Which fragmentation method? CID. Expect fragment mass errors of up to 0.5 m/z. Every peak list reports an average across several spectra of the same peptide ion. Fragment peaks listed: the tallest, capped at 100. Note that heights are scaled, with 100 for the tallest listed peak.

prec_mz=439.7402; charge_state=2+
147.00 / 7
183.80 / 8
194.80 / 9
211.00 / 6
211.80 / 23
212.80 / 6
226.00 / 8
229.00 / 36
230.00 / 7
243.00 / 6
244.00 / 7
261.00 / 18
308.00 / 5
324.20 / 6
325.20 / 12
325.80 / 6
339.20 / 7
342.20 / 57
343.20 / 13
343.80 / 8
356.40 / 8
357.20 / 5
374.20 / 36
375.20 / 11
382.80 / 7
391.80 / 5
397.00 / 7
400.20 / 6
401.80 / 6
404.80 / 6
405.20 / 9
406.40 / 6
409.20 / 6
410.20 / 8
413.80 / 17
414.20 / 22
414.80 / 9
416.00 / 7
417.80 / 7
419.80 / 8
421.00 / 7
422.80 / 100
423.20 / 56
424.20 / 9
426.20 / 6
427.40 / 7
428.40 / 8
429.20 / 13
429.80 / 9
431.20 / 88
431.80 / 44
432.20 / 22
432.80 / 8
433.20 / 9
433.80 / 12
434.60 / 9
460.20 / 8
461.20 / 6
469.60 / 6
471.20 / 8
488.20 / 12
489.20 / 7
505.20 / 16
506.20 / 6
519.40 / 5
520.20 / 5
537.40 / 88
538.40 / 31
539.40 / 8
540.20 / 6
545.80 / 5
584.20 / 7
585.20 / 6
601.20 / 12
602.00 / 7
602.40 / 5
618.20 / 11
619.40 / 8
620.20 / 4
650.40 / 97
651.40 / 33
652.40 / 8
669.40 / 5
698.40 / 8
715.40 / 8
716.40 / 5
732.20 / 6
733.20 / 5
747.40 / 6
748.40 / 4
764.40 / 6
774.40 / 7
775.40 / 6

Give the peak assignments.
147.00 [y1 +K]; 261.00 [y2 +N]; 374.20 [y3 +I]; 537.40 [y4 +Y]; 650.40 [y5 +L]; 764.40 [y6 +N]; 229.00 [b2 +NN]; 342.20 [b3 +L]; 505.20 [b4 +Y]; 618.20 [b5 +I]; 732.20 [b6 +N]; 747.40 [y6-NH3]; 211.00 [b2-H2O]; 324.20 [b3-H2O]; 325.20 [b3-NH3]; 488.20 [b4-NH3]; 601.20 [b5-NH3]; 715.40 [b6-NH3]; 375.20 [y3 isotope]; 506.20 [b4 isotope]; 538.40 [y4 isotope]; 651.40 [y5 isotope]

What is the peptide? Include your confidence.
NNLYINK, 99%

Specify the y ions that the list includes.
y1, y2, y3, y4, y5 and y6.